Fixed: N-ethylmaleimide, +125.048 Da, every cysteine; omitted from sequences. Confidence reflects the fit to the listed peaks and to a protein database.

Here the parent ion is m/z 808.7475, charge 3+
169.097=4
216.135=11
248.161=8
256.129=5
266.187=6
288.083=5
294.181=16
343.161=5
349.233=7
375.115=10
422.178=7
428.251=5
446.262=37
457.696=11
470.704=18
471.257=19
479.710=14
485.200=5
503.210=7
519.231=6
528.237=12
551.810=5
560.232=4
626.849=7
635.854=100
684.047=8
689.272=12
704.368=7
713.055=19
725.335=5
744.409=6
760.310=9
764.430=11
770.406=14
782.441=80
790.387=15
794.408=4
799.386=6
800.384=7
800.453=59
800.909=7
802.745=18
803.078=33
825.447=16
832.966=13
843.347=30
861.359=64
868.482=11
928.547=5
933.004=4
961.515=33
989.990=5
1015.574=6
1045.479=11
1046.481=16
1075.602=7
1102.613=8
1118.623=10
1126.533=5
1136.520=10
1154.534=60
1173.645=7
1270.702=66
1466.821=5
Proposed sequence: DGDSKGEATPPVPASSKPSAVPTTK, probability 0.99
PTMs: none | Molecular formula: C103H170N28O39 | Calculated mass: 2423.2180 Da | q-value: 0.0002 | Protein: Dynactin subunit 4 (DCTN4-p62, Q7K130) | Residues: 101-125 | Protein's organism: Drosophila melanogaster
Identified fragments:
169.097=4 (int PA)
216.135=11 (int SK)
248.161=8 (y(2))
256.129=5 (int PAS)
266.187=6 (?)
288.083=5 (b(3))
294.181=16 (int PPV)
343.161=5 (int PASS)
349.233=7 (?)
375.115=10 (b(4))
422.178=7 (b(9)-H2O++)
428.251=5 (y(4)-H2O)
446.262=37 (y(4))
457.696=11 (?)
470.704=18 (b(10)-H2O++)
471.257=19 (int PASSK)
479.710=14 (b(10)++)
485.200=5 (b(5)-H2O)
503.210=7 (b(5))
519.231=6 (b(11)-H2O++)
528.237=12 (b(11)++)
551.810=5 (y(11)++)
560.232=4 (b(6))
626.849=7 (y(13)-H2O++)
635.854=100 (y(13)++)
684.047=8 (?)
689.272=12 (b(7))
704.368=7 (?)
713.055=19 (y(22)+++)
725.335=5 (?)
744.409=6 (?)
760.310=9 (b(8))
764.430=11 (?)
770.406=14 (y(24)+++)
782.441=80 (y(16)++)
790.387=15 (?)
794.408=4 (?)
799.386=6 (?)
800.384=7 (?)
800.453=59 (y(8))
800.909=7 (?)
802.745=18 (p-H2O+++)
803.078=33 (p-NH3+++)
825.447=16 (?)
832.966=13 (y(17)++)
843.347=30 (b(9)-H2O)
861.359=64 (b(9))
868.482=11 (y(18)++)
928.547=5 (y(9))
933.004=4 (y(19)++)
961.515=33 (y(20)++)
989.990=5 (b(21)++)
1015.574=6 (y(10))
1045.479=11 (?)
1046.481=16 (?)
1075.602=7 (?)
1102.613=8 (y(11))
1118.623=10 (?)
1126.533=5 (a(12))
1136.520=10 (b(12)-H2O)
1154.534=60 (b(12))
1173.645=7 (y(12))
1270.702=66 (y(13))
1466.821=5 (y(15))

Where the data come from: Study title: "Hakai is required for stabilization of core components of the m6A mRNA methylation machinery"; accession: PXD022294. The specimen is from Drosophila melanogaster. The sample: strain: S2R+; material: cells; silac mix: Hakai knockdown (heavy) vs lacZ control knockdown (light), forward. Digestion of the proteins employed trypsin. The measurements used Q Exactive Plus as the mass spectrometer and HCD for fragmentation.